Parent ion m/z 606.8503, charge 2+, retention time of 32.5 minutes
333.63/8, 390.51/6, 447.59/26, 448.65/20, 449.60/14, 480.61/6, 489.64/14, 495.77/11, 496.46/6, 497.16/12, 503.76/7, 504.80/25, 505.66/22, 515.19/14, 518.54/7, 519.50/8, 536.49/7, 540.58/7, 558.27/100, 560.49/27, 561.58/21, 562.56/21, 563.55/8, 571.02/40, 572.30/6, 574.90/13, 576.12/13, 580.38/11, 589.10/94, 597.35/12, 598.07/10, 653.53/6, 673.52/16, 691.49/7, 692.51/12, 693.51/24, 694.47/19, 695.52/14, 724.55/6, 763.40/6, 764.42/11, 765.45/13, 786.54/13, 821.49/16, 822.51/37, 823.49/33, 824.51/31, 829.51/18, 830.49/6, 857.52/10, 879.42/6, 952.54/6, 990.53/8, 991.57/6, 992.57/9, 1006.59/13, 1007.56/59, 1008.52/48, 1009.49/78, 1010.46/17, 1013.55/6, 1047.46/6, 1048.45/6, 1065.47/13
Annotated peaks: 560.49 = y6; 673.52 = y7; 829.51 = y9; 515.19 = y11++; 540.58 = b6; 653.53 = b7; 724.55 = b8; 763.40 = b9-H2O; 821.49 = b10-NH3; 598.07 = prec-H2O++; 830.49 = y9 13C
First choice: LAAQGVLAGGEVK (90%)
PTMs: none | Molecular formula: C53H93N15O17 | Calculated mass: 1211.6874 Da | Mass error: -1.1 ppm | Bond coverage: 5 of 12 | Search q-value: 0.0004 | Organism: Chlamydomonas reinhardtii | Neutral mass: 1211.686 Da

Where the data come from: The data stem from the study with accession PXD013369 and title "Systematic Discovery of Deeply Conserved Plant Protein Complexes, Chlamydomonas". The sample was obtained from Chlamydomonas reinhardtii. Sample conditions: run type: fraction series; material: whole cells; fraction: 50. The protease used was trypsin. Fragmentation: CID. MS2 resolution: low (0.5 m/z tolerance).